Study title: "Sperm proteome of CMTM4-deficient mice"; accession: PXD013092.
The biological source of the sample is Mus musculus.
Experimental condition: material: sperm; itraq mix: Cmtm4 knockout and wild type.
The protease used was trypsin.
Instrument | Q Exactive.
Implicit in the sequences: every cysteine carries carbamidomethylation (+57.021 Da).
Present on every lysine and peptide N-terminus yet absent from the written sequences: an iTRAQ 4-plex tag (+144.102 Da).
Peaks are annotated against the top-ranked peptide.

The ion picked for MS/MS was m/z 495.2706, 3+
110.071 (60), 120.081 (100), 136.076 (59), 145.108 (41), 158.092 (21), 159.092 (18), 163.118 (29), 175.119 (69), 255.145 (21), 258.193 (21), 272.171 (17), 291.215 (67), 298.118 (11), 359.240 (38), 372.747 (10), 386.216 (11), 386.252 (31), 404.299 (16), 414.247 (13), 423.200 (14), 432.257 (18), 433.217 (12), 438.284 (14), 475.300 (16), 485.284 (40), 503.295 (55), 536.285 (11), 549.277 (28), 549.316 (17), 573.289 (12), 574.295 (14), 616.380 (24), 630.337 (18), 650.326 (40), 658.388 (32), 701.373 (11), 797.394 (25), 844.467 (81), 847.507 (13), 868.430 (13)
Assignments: 175.119 y1 +R; 272.171 y2 +P; 386.216 y3 +N; 549.277 y4 +Y; 650.326 y5 +T; 797.394 y6 +F; 868.430 y7 +A; 258.193 b1 +L; 432.257 b3 +SS; 503.295 b4 +A; 616.380 b5 +I; 158.092 y1-NH3; 255.145 y2-NH3; 414.247 b3-H2O; 485.284 b4-H2O; 475.300 a4; 120.081 immonium F; 136.076 immonium Y; 145.108 intact tag
Match: LSSAIAFTYNPR (0.99)
PTMs: only the fixed ones | Error: -3.6 ppm | Explained intensity: 54% | Bonds covered: 10 of 11 | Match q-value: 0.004 | Protein: Lipopolysaccharide-responsive and beige-like anchor protein (Lrba, E9Q3Y4) | Residues: 413-424 | Observed mass: 1482.790 Da | Residues the ladder does not order: none